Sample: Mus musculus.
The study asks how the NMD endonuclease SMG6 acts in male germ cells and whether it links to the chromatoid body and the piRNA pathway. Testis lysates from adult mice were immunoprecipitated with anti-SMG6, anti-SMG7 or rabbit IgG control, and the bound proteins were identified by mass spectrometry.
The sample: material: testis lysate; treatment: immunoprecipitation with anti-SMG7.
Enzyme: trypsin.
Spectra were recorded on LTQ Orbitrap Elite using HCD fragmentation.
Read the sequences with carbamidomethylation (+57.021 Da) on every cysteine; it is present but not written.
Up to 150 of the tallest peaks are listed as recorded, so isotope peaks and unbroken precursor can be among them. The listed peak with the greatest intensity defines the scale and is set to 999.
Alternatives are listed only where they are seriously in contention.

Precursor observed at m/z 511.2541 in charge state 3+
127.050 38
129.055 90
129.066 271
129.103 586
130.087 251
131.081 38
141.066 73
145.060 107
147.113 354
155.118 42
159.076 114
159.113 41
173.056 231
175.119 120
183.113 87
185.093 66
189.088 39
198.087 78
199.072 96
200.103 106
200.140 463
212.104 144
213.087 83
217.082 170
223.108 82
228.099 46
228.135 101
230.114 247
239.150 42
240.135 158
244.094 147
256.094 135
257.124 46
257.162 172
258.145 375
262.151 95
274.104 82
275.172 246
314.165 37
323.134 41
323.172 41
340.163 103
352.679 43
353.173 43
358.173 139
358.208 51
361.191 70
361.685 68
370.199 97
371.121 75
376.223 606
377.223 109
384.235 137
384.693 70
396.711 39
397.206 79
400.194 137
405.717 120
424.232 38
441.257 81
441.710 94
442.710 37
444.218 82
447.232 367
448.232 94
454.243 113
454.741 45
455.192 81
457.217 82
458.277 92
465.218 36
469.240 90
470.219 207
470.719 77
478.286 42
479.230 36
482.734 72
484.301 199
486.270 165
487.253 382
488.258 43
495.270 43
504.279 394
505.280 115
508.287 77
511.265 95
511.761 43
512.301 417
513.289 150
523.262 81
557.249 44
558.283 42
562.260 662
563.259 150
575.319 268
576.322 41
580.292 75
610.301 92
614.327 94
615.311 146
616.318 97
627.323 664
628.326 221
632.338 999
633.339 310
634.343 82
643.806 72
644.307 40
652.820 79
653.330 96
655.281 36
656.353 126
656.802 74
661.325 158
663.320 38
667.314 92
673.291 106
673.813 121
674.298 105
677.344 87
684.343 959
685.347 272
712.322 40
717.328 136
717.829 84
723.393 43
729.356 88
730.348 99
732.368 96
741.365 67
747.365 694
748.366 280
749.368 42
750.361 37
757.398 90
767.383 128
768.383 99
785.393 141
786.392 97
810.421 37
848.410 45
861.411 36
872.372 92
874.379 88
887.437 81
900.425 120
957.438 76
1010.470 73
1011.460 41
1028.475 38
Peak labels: internal GA = 129.066 | y1-H2O = 129.103 | y1-NH3 = 130.087 | internal GT-CO = 131.081 | internal GT-H2O = 141.066 | internal N[Deamidated]G-CO = 145.060 | y1 = 147.113 | internal GT = 159.076 | internal N[Deamidated]G = 173.056 | internal TD-CO = 189.088 | internal TD-H2O = 199.072 | internal AQ = 200.103 | a2 = 200.140 | internal QT-H2O = 212.104 | internal TD = 217.082 | b2 = 228.135 | internal QT = 230.114 | internal GAN[Deamidated] = 244.094 | internal N[Deamidated]GT-H2O = 256.094 | internal GAQ = 257.124 | y2-H2O = 257.162 | y2-NH3 = 258.145 | internal N[Deamidated]GT = 274.104 | y2 = 275.172 | b6^2 = 314.165 | internal QTQ-H2O = 340.163 | internal QTQ = 358.173 | y3-H2O = 358.208 | y3 = 376.223 | y3 iso1 = 377.223 | b3 = 384.235 | internal RGAN[Deamidated] = 400.194 | b4-NH3 = 424.232 | b4 = 441.257 | b9-H2O^2 = 441.710 | y9-H2O^2 = 444.218 | b10-H2O^2 = 470.219 | b10-H2O^2 iso1 = 470.719 | y4-H2O = 486.270 | y4-NH3 = 487.253 | y4-NH3 iso1 = 488.258 | b5-NH3 = 495.270 | y4 = 504.279 | y4 iso1 = 505.280 | y5 = 575.319 | y5 iso1 = 576.322 | b6-NH3 = 610.301 | y6-H2O = 614.327 | y6-NH3 = 615.311 | y6-NH3 iso1 = 616.318 | b6 = 627.323 | b6 iso1 = 628.326 | y6 = 632.338 | y6 iso1 = 633.339 | y6 iso2 = 634.343 | y13-H2O^2 = 643.806 | y13-H2O^2 iso1 = 644.307 | y13^2 = 652.820 | a7 = 656.353 | b7-NH3 = 667.314 | b7 = 684.343 | b7 iso1 = 685.347 | y7-H2O = 729.356 | y7 = 747.365 | y7 iso1 = 748.366 | y7 iso2 = 749.368 | a8 = 757.398 | b8-H2O = 767.383 | b8-H2O iso1 = 768.383 | b8 = 785.393 | b8 iso1 = 786.392 | y8 = 848.410 | b9 = 900.425 | b10 = 957.438 | b11-H2O = 1010.470 | b11-NH3 = 1011.460 | b11 = 1028.475
Peptide: NLRGAN[Deamidated]GTDGAQTQK (probable, 90%)
PTMs: deamidation on N6
Formula: C60H102N22O25
Calculated mass: 1530.7386 Da
Error: +1.2 ppm
Matched intensity: 68%
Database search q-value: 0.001
From protein: RIKEN cDNA 4930407I10 gene (4930407I10Rik, D3Z5T8)
Protein positions: 664-678
Neutral mass: 1530.740 Da
Residues the ladder does not order: N1-L2, A5-N6